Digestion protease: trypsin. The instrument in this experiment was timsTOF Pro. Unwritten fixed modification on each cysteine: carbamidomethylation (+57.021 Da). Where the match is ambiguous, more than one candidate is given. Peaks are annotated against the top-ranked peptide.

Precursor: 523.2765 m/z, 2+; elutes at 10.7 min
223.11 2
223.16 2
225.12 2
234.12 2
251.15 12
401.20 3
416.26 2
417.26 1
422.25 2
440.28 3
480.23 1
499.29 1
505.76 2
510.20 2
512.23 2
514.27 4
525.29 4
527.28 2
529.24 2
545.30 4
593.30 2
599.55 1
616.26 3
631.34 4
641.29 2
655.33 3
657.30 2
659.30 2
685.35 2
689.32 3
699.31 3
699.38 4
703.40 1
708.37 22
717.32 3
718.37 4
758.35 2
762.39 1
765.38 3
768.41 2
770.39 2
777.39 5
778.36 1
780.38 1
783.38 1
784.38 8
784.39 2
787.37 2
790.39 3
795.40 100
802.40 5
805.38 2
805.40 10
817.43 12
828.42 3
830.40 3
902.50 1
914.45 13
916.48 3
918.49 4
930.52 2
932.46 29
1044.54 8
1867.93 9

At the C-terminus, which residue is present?
Residue: arginine (R).

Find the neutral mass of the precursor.
1044.538 Da, found by subtracting 1.00728 from the m/z and multiplying the difference by 2.

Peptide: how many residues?
8 residues long.

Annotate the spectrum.
* 223.16 = a2
* 251.15 = b2
* 416.26 = y3
* 514.27 = parent-H2O^2
* 545.30 = y4
* 708.37 = y5
* 758.35 = b6
* 777.39 = y6-H2O
* 795.40 = y6
* 914.45 = y7-H2O
* 932.46 = y7

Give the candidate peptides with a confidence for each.
IHSYEQIR
Confidence in the match: confident
Lower-ranked matches: none close

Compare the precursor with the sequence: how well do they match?
The calculated value is m/z 523.2749, and the resulting error is +3.1 ppm.